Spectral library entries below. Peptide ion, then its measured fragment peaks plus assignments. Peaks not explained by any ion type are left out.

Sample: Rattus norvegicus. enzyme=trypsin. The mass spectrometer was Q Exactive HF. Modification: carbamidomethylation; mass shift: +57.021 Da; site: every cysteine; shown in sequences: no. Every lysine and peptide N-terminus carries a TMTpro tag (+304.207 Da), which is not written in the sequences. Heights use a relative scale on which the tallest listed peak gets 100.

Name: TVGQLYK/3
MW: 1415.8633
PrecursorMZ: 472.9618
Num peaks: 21
136.08 70 Y immonium
157.10 1 internal VG
186.09 11 internal GQ
305.21 9 whole tag
378.27 3 a1
406.26 39 b1
451.32 91 y1
477.34 6 a2
487.32 7 b2-H2O
505.33 49 b2
534.35 1 a3
544.34 1 b3-H2O
562.35 50 b3
614.38 89 y2
662.42 24 a4
690.41 100 b4
727.47 15 y3
775.50 5 a5
786.47 3 b5-NH3
803.49 13 b5
838.50 1 y4-NH3
Match probability: 99%